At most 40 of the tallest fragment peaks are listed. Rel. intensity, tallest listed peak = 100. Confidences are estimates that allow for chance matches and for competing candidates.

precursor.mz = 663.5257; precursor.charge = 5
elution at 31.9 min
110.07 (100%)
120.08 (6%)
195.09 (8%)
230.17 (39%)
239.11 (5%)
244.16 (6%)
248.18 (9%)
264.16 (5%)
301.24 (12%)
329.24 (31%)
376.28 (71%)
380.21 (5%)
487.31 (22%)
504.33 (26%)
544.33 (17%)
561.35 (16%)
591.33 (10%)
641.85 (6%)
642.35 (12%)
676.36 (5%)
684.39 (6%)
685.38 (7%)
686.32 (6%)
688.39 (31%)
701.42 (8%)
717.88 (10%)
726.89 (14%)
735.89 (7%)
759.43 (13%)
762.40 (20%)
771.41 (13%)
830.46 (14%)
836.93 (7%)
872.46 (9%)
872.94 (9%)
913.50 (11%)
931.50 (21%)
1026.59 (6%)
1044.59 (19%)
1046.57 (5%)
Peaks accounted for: 376.28 is y1 +K(tmt) | 504.33 is y2 +Q | 561.35 is y3 +G | 701.42 is y5 +GT(-h2o) | 686.32 is y11^2 | 329.24 is b1 +(tmt)-V | 688.39 is b4 +PFD | 759.43 is b5 +A | 830.46 is b6 +A | 931.50 is b7 +T | 1044.59 is b8 +L | 591.33 is b9^2 +H | 641.85 is b10^2 +T | 685.38 is b11^2 +S | 735.89 is b12^2 +T | 771.41 is b13^2 +A | 836.93 is b14^2 +M | 872.46 is b15^2 +A | 487.31 is y2-17 | 244.16 is y2-17^2 | 544.33 is y3-17 | 684.39 is y5-17 | 913.50 is b7-18 | 1026.59 is b8-18 | 676.36 is b11-18^2 | 726.89 is b12-18^2 | 762.40 is b13-18^2 | 301.24 is a1 | 195.09 is HG internal | 239.11 is HT internal | 110.07 is imm. H | 120.08 is imm. F | 230.17 is whole tag
Match: (tmt)-VPFDAATLHTSTAMAAQHGMDDDGT(-h2o)GQK(tmt) (more likely than not) or (tmt)-VPFDAATLHTSTAMAAQHGMD(-h2o)DDGTGQK(tmt) (less likely) or (tmt)-VPFDAATLHTSTAMAAQHGMDD(-h2o)DGTGQK(tmt) (less likely) or (tmt)-VPFDAATLHTSTAMAAQHGMDDD(-h2o)GTGQK(tmt) (less likely)
Positional isomers that this scan does not fully resolve.
Protein match: Gelsolin (GSN, P06396)
Position in protein: 420-447
Organism: Homo sapiens
Observed mass: 3312.592 Da

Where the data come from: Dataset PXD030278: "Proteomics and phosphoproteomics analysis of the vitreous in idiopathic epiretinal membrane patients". The sample originates from Homo sapiens. Sample conditions: material: vitreous humor. Proteins were digested with trypsin. Tandem mass spectra were obtained on Orbitrap Exploris 480 by means of HCD fragmentation.